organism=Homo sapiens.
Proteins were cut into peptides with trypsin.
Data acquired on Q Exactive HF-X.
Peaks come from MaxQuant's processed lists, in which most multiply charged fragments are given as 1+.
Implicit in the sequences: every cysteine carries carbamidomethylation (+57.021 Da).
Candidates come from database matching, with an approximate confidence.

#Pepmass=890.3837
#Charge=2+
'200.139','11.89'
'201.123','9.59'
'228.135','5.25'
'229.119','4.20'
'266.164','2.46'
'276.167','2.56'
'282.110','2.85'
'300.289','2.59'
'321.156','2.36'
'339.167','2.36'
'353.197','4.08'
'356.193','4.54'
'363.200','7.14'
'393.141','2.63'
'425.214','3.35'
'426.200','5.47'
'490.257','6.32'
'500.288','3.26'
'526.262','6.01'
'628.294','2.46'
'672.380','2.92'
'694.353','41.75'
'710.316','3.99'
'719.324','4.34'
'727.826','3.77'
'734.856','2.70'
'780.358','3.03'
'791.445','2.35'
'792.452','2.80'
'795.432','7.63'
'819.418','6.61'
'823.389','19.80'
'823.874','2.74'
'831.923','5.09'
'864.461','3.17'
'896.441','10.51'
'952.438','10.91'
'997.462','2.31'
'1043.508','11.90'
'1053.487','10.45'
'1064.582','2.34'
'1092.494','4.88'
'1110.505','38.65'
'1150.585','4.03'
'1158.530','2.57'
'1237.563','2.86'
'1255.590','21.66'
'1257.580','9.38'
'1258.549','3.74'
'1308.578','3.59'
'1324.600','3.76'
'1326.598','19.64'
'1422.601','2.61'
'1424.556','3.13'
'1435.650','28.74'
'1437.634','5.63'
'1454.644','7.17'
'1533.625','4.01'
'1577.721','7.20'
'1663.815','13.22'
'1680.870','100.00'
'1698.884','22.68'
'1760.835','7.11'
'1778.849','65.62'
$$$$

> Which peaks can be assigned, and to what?
200.14 a2
228.14 b2
276.17 y2
339.17 b3-NH3
356.19 b3
363.20 y3
425.21 b4-H3PO4
526.26 y4
694.35 y6
727.83 y13-H3PO4^2
823.39 y7
952.44 y8
1053.49 y9
1092.49 y10-H2O
1110.51 y10
1257.58 y11
1326.60 y12-H3PO4
1454.64 y13-H3PO4

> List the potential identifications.
- NLQS(ph)FGTEEPAYSTR, 99%

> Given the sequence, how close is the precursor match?
Theoretical m/z 890.3829; mass error +0.9 ppm.

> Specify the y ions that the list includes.
y2, y3, y4, y6, y7, y8, y9, y10 and y11.

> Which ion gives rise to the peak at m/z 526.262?
m/z 526.262 corresponds to y4, i.e. the last 4 residues (YSTR), charge 1+.

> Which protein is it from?
Histone acetyltransferase KAT7 (KAT7, O95251), residues 61 to 75.